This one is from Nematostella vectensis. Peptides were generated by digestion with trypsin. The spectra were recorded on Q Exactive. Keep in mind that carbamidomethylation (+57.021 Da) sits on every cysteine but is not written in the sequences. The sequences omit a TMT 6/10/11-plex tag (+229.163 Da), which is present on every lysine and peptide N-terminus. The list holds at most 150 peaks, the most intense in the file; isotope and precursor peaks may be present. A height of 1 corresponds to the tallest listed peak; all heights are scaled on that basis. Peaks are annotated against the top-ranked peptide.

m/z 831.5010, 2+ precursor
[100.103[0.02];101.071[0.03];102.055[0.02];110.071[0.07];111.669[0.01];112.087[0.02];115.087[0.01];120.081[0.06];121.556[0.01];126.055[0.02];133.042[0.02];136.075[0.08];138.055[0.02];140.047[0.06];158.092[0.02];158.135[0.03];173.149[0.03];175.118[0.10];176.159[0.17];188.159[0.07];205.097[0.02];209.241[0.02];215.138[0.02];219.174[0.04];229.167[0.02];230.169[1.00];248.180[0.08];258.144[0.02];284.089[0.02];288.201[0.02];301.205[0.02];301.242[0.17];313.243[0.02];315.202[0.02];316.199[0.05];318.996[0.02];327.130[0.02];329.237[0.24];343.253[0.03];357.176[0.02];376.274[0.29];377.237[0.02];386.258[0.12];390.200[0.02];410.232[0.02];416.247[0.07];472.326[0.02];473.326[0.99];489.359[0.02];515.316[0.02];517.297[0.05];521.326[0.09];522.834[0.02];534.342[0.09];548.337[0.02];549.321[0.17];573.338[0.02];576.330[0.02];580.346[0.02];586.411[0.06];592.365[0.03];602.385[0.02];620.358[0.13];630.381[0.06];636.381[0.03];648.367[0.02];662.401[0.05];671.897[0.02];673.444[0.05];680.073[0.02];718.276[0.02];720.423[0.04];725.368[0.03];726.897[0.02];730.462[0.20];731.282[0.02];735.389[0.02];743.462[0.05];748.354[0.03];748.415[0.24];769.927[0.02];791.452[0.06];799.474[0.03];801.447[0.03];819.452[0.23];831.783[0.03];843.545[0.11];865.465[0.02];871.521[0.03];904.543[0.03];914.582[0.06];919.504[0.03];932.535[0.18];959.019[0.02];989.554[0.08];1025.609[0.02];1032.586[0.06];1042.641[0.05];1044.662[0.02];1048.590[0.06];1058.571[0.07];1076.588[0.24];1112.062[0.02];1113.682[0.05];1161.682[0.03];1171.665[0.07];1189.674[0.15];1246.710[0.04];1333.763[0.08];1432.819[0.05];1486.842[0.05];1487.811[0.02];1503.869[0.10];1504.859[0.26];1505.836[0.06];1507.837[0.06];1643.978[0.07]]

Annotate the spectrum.
376.274 y(1) | 473.326 y(2) | 586.411 y(3) | 673.444 y(4) | 730.462 y(5) | 843.545 y(6) | 914.582 y(7) | 1042.641 y(8) | 1113.682 y(9) | 1333.763 y(11) | 329.237 b(1) | 386.258 b(2) | 549.321 b(3) | 620.358 b(4) | 748.415 b(5) | 819.452 b(6) | 932.535 b(7) | 989.554 b(8) | 1076.588 b(9) | 1189.674 b(10) | 1025.609 y(8)-17 | 548.337 y(9)-18^2+ | 801.447 b(6)-18 | 1058.571 b(9)-18 | 1171.665 b(10)-18 | 301.242 a(1) | 521.326 a(3) | 592.365 a(4) | 720.423 a(5) | 904.543 a(7) | 1048.590 a(9) | 1161.682 a(10) | 258.144 internal LGS | 101.071 Imm-Q | 136.075 Imm-Y | 230.169 tag ion

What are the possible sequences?
  VGYAQALGSLPK 0.99

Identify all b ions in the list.
b1, b2, b3, b4, b5, b6, b7, b8, b9 and b10.

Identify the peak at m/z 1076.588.
m/z 1076.588 is assigned as b(9), that is, the first 9 residues (VGYAQALGS), charge 1+.

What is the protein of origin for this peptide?
Tubulin-specific chaperone D (NEMVEDRAFT_v1g123924, A7SMP4), residues 705 to 716.

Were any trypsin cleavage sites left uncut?
No.